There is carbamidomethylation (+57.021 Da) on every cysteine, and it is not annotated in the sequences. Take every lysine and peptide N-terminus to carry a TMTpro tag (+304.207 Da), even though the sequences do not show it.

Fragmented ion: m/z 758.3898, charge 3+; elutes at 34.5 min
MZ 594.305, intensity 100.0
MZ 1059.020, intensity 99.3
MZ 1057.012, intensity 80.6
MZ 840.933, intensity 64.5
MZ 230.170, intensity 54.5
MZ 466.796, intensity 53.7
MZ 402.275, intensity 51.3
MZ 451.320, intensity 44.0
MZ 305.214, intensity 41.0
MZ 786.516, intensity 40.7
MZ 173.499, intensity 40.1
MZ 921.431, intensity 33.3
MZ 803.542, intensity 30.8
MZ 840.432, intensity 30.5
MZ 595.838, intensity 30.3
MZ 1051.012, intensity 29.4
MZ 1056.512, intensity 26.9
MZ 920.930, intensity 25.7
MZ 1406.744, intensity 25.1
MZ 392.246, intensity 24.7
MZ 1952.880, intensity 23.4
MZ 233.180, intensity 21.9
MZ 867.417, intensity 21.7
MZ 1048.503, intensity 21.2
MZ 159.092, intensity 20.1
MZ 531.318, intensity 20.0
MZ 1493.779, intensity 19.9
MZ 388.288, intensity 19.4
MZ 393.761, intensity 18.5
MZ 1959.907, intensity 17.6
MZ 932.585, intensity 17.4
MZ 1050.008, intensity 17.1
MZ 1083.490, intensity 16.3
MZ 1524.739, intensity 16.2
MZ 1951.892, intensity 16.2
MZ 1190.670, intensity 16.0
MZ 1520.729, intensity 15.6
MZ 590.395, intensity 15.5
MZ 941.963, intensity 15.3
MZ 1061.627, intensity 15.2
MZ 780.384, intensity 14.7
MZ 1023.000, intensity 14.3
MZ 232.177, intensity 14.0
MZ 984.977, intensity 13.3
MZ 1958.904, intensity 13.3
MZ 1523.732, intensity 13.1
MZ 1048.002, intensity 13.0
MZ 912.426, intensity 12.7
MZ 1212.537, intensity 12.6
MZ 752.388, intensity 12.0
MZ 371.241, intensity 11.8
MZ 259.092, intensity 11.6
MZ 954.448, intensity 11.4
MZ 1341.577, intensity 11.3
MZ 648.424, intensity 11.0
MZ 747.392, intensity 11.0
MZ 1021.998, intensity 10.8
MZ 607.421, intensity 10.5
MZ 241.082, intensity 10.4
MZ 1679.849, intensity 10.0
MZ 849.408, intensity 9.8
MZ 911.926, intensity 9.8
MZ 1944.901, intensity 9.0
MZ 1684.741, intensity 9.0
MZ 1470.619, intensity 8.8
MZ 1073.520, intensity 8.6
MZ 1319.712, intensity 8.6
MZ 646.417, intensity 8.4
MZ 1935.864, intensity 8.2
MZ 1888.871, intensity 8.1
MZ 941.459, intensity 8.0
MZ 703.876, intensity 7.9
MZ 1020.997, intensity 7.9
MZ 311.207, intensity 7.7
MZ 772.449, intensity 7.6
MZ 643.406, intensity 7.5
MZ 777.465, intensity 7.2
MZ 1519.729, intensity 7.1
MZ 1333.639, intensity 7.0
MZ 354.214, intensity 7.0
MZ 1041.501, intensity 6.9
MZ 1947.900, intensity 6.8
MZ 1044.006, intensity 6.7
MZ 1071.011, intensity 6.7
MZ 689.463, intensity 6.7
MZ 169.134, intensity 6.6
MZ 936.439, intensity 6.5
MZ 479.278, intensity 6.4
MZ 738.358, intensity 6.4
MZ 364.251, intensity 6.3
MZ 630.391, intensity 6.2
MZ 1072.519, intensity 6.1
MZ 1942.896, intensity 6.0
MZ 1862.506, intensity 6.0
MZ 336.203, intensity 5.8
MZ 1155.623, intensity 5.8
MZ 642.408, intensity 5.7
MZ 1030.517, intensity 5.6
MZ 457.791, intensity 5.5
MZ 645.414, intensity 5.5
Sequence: SSDWSSEEEEPVRK
Chance of being right: 99%
Other contenders: nothing close
Modified residues: only the fixed ones; Formula: C85[13C]14H155N21[15N]4O35; Matched intensity: 48%; Bonds covered: 12 of 13
Fragment annotation: {"451.320": "y1", "607.421": "y2", "803.542": "y4", "402.275": "y4^2", "932.585": "y5", "466.796": "y5^2", "1061.627": "y6", "531.318": "y6^2", "1190.670": "y7", "595.838": "y7^2", "1319.712": "y8", "1406.744": "y9", "703.876": "y9^2", "1493.779": "y10", "747.392": "y10^2", "1679.849": "y11", "840.432": "y11^2", "941.459": "y13^2", "392.246": "b1", "479.278": "b2", "594.305": "b3", "780.384": "b4", "867.417": "b5", "954.448": "b6", "1083.490": "b7", "1212.537": "b8", "1341.577": "b9", "1470.619": "b10", "911.926": "b13^2", "590.395": "y2-NH3", "689.463": "y3-NH3", "786.516": "y4-NH3", "393.761": "y4-NH3^2", "457.791": "y5-H2O^2", "849.408": "b5-H2O", "936.439": "b6-H2O", "364.251": "a1", "752.388": "p-H2O^3", "241.082": "EE-H2O internal", "259.092": "EE internal", "159.092": "Imm-W", "305.214": "cleaved tag", "912.426": "b13^2 isotope", "941.963": "y13^2 isotope"}

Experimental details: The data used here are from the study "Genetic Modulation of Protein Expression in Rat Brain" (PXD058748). Derived from Rattus norvegicus. Sample conditions: material: whole brain. Digestion: trypsin. Precursors were fragmented using HCD; instrument: Orbitrap Fusion.